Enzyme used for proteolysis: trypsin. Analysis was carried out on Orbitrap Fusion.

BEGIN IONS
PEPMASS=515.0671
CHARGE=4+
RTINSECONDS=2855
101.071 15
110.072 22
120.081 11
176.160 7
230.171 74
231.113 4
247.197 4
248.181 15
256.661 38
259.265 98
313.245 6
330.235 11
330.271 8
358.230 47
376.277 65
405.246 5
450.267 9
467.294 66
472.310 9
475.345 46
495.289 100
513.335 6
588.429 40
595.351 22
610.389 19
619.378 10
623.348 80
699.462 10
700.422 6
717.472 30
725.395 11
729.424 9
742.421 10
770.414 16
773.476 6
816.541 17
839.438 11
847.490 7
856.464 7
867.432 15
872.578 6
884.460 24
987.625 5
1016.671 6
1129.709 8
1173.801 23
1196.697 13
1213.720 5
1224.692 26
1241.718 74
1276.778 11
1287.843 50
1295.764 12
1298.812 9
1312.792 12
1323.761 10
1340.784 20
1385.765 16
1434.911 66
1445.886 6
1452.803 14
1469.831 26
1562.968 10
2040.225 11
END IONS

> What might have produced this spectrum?
[TMT6plex]-QHQFNK[TMT6plex]VELVK[TMT6plex] (0.99)

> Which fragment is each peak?
| m/z | ion |
|---|---|
| 376.277 | y1 +K[TMT6plex] |
| 475.345 | y2 +V |
| 588.429 | y3 +L |
| 717.472 | y4 +E |
| 816.541 | y5 +V |
| 1173.801 | y6 +K[TMT6plex] |
| 1287.843 | y7 +N |
| 1434.911 | y8 +F |
| 1562.968 | y9 +Q |
| 358.230 | b1 +[TMT6plex]-Q |
| 495.289 | b2 +H |
| 623.348 | b3 +Q |
| 770.414 | b4 +F |
| 884.460 | b5 +N |
| 1241.718 | b6 +K[TMT6plex] |
| 1340.784 | b7 +V |
| 1469.831 | b8 +E |
| 699.462 | y4-18 |
| 773.476 | y9-17^2+ |
| 867.432 | b5-17 |
| 1224.692 | b6-17 |
| 1323.761 | b7-17 |
| 1452.803 | b8-17 |
| 330.235 | a1 |
| 467.294 | a2 |
| 595.351 | a3 |
| 742.421 | a4 |
| 856.464 | a5 |
| 1213.720 | a6 |
| 1312.792 | a7 |
| 472.310 | int. NK[TMT6plex] |
| 619.378 | int. FNK[TMT6plex] |
| 700.422 | int. NK[TMT6plex]VE |
| 101.071 | imm Q |
| 110.072 | imm H |
| 120.081 | imm F |
| 230.171 | whole tag |

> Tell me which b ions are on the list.
b1, b2, b3, b4, b5, b6, b7 and b8.